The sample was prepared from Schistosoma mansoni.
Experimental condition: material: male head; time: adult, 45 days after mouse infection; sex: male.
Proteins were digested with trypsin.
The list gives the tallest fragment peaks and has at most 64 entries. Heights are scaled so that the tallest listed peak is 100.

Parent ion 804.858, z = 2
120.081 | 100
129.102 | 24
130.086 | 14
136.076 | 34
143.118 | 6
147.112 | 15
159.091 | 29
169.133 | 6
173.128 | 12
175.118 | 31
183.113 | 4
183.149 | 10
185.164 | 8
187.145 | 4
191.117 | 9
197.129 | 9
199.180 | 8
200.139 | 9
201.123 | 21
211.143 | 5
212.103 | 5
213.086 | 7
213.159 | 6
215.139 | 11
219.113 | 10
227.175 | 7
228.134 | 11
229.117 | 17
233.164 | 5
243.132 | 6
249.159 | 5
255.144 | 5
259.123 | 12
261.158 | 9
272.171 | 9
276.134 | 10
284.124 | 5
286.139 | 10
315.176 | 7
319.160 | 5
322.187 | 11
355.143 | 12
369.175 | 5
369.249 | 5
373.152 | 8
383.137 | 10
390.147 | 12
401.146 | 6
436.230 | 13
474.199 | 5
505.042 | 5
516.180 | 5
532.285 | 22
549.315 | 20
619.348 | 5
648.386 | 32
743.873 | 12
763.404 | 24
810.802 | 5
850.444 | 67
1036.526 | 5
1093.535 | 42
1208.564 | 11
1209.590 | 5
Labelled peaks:
y1: 175.118
y2: 322.187
y3: 436.230
y4: 549.315
y5: 648.386
y6: 763.404
y7: 850.444
y8: 1036.526
y9: 1093.535
y10: 1208.564
b4: 401.146
b5: 516.180
y4-NH3: 532.285
b4-H2O: 383.137
a4: 373.152
internal SL-CO: 173.128
internal SL-H2O: 183.113
internal VL-CO: 185.164
internal LN-CO: 200.139
internal SL: 201.123
internal VL: 213.159
internal LN: 228.134
internal LD: 229.117
internal LDG: 286.139
Imm-F: 120.081
Imm-W: 159.091
Putative peptide: C(pyrocam)GSLDGWSDVLNFR (prob. 70%)